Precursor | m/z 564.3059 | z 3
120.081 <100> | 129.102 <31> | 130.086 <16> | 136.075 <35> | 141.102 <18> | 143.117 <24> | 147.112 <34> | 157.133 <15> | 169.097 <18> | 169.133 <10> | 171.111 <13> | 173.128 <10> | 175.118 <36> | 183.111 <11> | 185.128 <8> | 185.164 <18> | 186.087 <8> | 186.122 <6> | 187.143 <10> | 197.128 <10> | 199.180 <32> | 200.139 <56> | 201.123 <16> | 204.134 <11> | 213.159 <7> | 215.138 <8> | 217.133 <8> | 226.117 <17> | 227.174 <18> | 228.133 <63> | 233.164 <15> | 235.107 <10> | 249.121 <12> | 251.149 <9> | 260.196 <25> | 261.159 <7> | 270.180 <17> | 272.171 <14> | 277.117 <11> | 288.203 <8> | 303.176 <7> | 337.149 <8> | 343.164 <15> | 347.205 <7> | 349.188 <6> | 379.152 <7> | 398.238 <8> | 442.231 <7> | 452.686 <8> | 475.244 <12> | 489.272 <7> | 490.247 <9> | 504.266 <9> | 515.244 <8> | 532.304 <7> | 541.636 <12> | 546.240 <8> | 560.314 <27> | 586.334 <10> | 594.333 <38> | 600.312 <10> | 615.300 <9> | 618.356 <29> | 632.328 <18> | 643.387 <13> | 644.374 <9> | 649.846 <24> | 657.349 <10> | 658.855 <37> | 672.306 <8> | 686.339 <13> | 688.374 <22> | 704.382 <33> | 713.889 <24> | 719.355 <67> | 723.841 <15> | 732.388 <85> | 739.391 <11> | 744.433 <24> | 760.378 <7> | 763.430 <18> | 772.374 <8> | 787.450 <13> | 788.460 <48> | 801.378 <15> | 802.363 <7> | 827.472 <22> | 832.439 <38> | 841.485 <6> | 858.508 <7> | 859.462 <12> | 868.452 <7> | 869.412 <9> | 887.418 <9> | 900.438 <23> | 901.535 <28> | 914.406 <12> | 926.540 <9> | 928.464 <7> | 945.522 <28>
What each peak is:
- 147.11: y1
- 260.20: y2
- 504.27: y4
- 632.33: y5
- 719.36: y6
- 832.44: y7
- 945.52: y8
- 658.86: y11++
- 732.39: y12++
- 228.13: b3
- 859.46: b8
- 129.10: y1-H2O
- 130.09: y1-NH3
- 615.30: y5-NH3
- 649.85: y11-H2O++
- 200.14: a3
- 120.08: immonium F
Candidate peptides:
1) GGLFEGK[+57.0215]LLSQDEIK (confidence 0.70)

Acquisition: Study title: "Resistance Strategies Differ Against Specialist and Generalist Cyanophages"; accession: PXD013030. The peptides come from proteins digested with trypsin. Fragmentation: HCD; instrument: Q Exactive.